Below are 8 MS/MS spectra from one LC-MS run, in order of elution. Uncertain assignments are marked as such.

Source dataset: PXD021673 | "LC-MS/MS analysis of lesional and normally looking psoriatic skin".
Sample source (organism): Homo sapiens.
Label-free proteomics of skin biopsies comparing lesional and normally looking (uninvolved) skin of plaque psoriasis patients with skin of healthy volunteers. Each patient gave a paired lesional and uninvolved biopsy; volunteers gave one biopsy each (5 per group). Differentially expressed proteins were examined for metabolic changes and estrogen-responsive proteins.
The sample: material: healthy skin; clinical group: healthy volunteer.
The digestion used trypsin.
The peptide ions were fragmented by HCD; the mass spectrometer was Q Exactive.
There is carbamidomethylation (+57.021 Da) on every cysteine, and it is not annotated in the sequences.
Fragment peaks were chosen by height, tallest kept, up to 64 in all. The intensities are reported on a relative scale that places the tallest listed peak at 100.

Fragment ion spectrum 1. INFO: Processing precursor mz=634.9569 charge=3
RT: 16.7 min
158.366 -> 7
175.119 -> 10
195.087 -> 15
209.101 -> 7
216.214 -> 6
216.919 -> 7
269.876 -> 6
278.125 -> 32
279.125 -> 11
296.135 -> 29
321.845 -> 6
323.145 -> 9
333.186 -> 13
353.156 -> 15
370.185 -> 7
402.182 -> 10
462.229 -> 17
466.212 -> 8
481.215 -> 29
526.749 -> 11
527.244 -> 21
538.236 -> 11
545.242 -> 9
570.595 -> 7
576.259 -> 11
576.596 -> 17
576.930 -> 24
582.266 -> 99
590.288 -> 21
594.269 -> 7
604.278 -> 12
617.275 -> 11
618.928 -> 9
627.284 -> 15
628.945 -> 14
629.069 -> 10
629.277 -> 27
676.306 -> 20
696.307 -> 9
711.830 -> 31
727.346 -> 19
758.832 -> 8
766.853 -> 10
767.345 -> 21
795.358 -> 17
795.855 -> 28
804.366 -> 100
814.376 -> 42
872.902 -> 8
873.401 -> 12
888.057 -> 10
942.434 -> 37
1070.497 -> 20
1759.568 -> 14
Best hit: SAHGQAGSHQQSHQESAR
Estimated confidence: firm
PTMs: none
Calculated mass: 1901.8477 Da
Matched intensity: 77%
Termini: one end was not made by the enzyme
Fragment assignments:
y1 175.12
y3 333.19
y4 462.23
y5 590.29
y6 727.35
y7 814.38
y8 942.43
y9 1070.50
y10++ 604.28
y12++ 676.31
y13++ 711.83
y15++ 804.37
y16++ 872.90
y16+++ 582.27
b3 296.14
b4 353.16
b5 481.22
b8 696.31
b11++ 545.24
y9-H2O++ 526.75
y9-NH3++ 527.24
y14-H2O++ 766.85
y14-NH3++ 767.35
y15-H2O++ 795.36
y15-NH3++ 795.86
b3-H2O 278.13
p-H2O+++ 628.95
p-NH3+++ 629.28
int HG 195.09
int AH 209.10
int HGQ 323.15
y16++ isotope 873.40

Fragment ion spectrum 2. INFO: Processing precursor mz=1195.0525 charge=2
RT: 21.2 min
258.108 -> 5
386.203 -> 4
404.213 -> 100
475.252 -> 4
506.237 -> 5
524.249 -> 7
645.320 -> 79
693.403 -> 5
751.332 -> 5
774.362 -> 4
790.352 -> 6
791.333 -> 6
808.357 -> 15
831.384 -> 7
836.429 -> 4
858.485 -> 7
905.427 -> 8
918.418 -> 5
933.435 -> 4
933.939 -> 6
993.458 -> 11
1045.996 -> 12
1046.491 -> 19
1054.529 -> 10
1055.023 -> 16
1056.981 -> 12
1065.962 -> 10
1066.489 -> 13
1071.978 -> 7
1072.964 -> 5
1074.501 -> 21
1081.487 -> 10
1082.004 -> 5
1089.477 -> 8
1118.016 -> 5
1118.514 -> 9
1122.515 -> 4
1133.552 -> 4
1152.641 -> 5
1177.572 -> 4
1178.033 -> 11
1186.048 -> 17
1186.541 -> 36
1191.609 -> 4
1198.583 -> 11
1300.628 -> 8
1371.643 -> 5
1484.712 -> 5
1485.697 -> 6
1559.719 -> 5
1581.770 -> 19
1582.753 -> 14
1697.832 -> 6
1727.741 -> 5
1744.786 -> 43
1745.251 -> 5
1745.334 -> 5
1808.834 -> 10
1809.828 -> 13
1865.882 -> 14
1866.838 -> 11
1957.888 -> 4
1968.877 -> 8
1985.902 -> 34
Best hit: GPSGPQGP[Oxidation]GGPP[Oxidation]GPKGNSGEP[Oxidation]GAP[Oxidation]GSK
Estimated confidence: fair
Fragment assignments:
y4 404.21
y5 475.25
y7 645.32
y8 774.36
y9 831.38
y10 918.42
y12 1089.48
y15 1371.64
y16 1484.71
y17 1581.77
y20 1808.83
y21 1865.88
y21++ 933.44
y23++ 1046.00
y24++ 1074.50
y25++ 1118.02
b6 524.25
b9 751.33
b10 808.36
b15 1300.63
b20 1744.79
b23 1985.90
b23++ 993.46
y4-H2O 386.20
b6-H2O 506.24
b10-H2O 790.35
b10-NH3 791.33
b20-NH3 1727.74
b23-NH3 1968.88
a23 1957.89
p-H2O++ 1186.05
p-NH3++ 1186.54
int P[Oxidation]GS 258.11
y21++ isotope 933.94
y23++ isotope 1046.49
y25++ isotope 1118.51
y20 isotope 1809.83

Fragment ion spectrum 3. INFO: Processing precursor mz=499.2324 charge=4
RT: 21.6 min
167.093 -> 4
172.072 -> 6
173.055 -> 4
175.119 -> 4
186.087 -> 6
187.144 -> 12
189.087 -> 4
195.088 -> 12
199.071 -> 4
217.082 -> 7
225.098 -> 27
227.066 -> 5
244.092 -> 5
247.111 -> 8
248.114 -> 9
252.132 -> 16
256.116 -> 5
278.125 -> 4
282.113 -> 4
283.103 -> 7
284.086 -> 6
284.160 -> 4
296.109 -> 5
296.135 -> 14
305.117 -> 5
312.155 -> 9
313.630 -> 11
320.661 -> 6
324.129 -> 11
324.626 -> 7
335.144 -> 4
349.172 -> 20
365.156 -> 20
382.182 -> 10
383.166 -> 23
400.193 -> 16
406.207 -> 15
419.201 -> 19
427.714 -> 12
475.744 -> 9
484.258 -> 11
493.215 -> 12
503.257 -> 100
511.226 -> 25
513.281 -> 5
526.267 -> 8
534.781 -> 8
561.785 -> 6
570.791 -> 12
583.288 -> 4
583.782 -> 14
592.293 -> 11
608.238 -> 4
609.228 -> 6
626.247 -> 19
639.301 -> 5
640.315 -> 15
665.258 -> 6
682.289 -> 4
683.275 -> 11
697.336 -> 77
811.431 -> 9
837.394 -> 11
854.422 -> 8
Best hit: HSASQDGQDTIR[Deamidated]GHPGSSR
Estimated confidence: good
PTMs: citrullination on R12
Calculated mass: 1992.8998 Da
Matched intensity: 80%
Fragment assignments:
y1 175.12
y4 406.21
y5 503.26
y5++ 252.13
y6 640.32
y6++ 320.66
y7 697.34
y7++ 349.17
y8 854.42
y8++ 427.71
y9++ 484.26
y10++ 534.78
y11++ 592.29
b2 225.10
b3 296.14
b4 383.17
b5 511.23
b5++ 256.12
b6 626.25
b6++ 313.63
b7 683.28
y8-NH3 837.39
y8-NH3++ 419.20
y9-NH3++ 475.74
y10-NH3++ 526.27
y11-H2O++ 583.29
y11-NH3++ 583.78
b3-H2O 278.13
b4-H2O 365.16
b5-H2O 493.22
b5-H2O++ 247.11
b6-H2O 608.24
b6-NH3 609.23
b6-NH3++ 305.12
b7-H2O 665.26
int GH-CO 167.09
int DG 173.06
int GQ 186.09
int DT-CO 189.09
int GH 195.09
int DT-H2O 199.07
int DT 217.08
int QD 244.09

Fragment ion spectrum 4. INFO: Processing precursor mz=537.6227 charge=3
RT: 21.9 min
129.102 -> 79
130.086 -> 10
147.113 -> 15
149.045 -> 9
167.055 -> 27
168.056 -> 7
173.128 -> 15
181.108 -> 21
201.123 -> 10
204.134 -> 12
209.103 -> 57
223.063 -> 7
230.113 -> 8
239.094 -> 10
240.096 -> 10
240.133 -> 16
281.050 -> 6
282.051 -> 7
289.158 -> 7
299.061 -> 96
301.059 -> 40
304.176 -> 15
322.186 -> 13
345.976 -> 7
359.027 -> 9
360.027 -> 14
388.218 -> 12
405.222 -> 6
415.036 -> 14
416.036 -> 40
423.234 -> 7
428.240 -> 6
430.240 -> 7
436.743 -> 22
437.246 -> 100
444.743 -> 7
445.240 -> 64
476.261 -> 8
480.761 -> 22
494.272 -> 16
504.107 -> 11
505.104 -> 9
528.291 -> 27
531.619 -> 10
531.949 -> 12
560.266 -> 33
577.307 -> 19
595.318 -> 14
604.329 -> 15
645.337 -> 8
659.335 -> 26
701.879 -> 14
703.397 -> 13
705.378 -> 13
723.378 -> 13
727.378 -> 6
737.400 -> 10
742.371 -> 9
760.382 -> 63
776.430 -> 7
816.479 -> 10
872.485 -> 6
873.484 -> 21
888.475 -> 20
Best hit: HAITATQKTVDGPSGK
Estimated confidence: firm
PTMs: none
Calculated mass: 1609.8424 Da
Matched intensity: 51%
Termini: one end was not made by the enzyme
Fragment assignments:
y1 147.11
y2 204.13
y4 388.22
y5 445.24
y6 560.27
y7 659.34
y8 760.38
y9 888.48
y9++ 444.74
y13++ 645.34
y14++ 701.88
y15++ 737.40
b2 209.10
b3 322.19
b4 423.23
b5 494.27
b6 595.32
b7 723.38
y1-H2O 129.10
y1-NH3 130.09
y8-H2O 742.37
b3-H2O 304.18
b4-H2O 405.22
b5-H2O 476.26
b6-H2O 577.31
b6-H2O++ 289.16
a2 181.11
p-H2O+++ 531.62
p-NH3+++ 531.95
int TV-CO 173.13
int TV 201.12
int TQ 230.11

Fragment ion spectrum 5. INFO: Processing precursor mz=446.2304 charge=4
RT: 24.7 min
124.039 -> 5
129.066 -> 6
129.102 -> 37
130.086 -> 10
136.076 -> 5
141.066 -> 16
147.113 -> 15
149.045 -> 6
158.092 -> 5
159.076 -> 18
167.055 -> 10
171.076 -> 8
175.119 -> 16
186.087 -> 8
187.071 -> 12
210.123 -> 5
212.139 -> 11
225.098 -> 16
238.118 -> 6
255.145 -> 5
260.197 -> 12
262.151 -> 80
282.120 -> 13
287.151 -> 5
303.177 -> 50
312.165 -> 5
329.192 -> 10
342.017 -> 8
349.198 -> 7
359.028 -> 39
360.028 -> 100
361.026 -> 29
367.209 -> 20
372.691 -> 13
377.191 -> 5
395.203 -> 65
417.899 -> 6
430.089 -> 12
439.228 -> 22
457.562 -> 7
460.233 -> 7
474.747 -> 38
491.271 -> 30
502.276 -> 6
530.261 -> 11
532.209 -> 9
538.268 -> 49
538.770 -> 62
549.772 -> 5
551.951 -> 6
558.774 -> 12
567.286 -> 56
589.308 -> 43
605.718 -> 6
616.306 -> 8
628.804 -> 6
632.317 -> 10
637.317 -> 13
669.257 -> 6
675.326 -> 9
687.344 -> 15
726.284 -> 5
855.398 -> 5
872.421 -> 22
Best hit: HSGIPRGQ[Deamidated]ASSAVRDSR
Estimated confidence: tentative
Close rivals: HSGIPRGQASSAVRDSR at M+1 (tentative)
Fragment assignments (top candidate):
y1 175.12
y2 262.15
y8++ 439.23
y9++ 474.75
b2 225.10
b3 282.12
b4 395.20
y1-NH3 158.09
y10-H2O++ 530.26
y11-H2O++ 558.77
y12-NH3++ 637.32
b4-H2O 377.19
b13-H2O++ 616.31
a4 367.21

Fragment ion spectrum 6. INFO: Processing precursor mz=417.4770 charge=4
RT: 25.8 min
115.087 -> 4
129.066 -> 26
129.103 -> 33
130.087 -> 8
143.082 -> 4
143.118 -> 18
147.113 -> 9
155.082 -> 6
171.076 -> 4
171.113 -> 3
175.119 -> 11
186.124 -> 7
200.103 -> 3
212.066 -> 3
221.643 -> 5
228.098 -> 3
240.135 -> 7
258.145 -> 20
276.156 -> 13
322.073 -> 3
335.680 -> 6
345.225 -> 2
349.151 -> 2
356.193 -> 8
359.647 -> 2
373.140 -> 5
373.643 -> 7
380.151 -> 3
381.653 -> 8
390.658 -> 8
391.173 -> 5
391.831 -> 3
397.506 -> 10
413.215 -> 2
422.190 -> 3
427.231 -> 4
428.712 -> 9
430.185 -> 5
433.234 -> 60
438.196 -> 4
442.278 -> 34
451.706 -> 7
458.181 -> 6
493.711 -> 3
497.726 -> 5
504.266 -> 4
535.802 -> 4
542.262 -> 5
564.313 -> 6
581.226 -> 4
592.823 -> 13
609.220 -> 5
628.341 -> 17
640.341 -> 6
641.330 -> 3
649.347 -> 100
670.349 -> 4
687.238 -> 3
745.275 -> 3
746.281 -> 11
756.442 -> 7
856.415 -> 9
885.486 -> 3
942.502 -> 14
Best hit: GAAGIP[Oxidation]GGKGEKGEPGLR
Estimated confidence: good
PTMs: oxidation on P6
Calculated mass: 1665.8798 Da
Matched intensity: 64%
Fragment assignments:
y1 175.12
y3 345.23
y4 442.28
y4++ 221.64
y6 628.34
y7 756.44
y8 885.49
y9 942.50
y10++ 535.80
y11++ 564.31
y12++ 592.82
y13++ 649.35
y13+++ 433.23
b2 129.07
b3 200.10
y13-H2O++ 640.34
int AA-CO 115.09
int AA 143.08
int GI-CO 143.12
int PG 155.08
int P[Oxidation]G 171.08
int GI 171.11
int GK 186.12
int P[Oxidation]GG 228.10
int EK-H2O 240.14
int EK 258.15
int P[Oxidation]GGK 356.19
int P[Oxidation]GGKG 413.22

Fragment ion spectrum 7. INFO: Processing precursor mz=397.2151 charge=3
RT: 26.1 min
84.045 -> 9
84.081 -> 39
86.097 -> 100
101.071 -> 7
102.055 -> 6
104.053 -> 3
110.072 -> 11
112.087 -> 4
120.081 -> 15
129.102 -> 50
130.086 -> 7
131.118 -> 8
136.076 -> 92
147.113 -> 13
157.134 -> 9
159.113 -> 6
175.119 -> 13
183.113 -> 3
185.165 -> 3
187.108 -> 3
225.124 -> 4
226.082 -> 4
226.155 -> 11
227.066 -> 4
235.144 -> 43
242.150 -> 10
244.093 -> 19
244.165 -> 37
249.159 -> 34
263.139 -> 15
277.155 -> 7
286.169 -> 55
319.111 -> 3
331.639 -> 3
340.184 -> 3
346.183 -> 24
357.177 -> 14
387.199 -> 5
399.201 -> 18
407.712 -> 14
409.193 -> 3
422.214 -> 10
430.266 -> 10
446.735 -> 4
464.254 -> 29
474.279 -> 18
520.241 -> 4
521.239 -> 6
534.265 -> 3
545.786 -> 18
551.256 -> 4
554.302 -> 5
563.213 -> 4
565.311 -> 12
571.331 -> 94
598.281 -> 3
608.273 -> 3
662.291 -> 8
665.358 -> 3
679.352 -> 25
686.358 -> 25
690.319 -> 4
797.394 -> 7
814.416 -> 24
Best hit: VYIQDPKGNR
Estimated confidence: firm
PTMs: none
Calculated mass: 1188.6251 Da
Matched intensity: 71%
Termini: one end was not made by the enzyme
Fragment assignments:
y1 175.12
y3 346.18
y4 474.28
y5 571.33
y5++ 286.17
y6 686.36
y7 814.42
y7++ 407.71
y8++ 464.25
y9++ 545.79
b2 263.14
y5-NH3 554.30
y7-NH3 797.39
y7-NH3++ 399.20
a2 235.14
int PK 226.16
int IQ 242.15
int QD 244.09
int YI-CO 249.16
int YI 277.16
int IQD 357.18
int YIQD 520.24
imm Q-NH3 84.05
imm K-NH3 84.08
imm L/I 86.10
imm Q 101.07
imm R-NH3 112.09
imm Y 136.08

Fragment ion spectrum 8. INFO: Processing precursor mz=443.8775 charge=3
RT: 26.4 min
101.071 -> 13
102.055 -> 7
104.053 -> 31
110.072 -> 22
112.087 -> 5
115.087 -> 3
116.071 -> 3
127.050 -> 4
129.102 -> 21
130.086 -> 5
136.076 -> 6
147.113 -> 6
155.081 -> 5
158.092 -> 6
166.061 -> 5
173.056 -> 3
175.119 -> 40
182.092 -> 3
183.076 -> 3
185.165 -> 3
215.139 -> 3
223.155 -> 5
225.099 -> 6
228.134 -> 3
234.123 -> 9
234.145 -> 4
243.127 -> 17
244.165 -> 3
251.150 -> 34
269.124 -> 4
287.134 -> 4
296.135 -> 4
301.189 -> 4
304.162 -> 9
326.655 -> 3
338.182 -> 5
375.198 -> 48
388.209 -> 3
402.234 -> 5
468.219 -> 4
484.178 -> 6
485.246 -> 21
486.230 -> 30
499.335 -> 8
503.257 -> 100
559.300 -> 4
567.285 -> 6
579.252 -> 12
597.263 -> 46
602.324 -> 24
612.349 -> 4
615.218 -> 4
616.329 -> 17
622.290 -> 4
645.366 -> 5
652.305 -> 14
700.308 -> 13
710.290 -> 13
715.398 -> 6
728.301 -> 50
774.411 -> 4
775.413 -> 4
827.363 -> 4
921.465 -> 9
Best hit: LHSGSDMVQAER
Estimated confidence: firm
PTMs: none
Calculated mass: 1328.6143 Da
Matched intensity: 73%
Termini: one end was not made by the enzyme
Fragment assignments:
y1 175.12
y2 304.16
y3 375.20
y4 503.26
y5 602.32
y8++ 468.22
b2 251.15
b3 338.18
b6 597.26
b7 728.30
b8 827.36
y1-NH3 158.09
y2-NH3 287.13
y4-H2O 485.25
y4-NH3 486.23
y4-H2O++ 243.13
b6-H2O 579.25
b7-H2O 710.29
a2 223.16
a7 700.31
int HS 225.10
int VQ 228.13
imm Q 101.07
imm E 102.06
imm M 104.05
imm H 110.07
imm R-NH3 112.09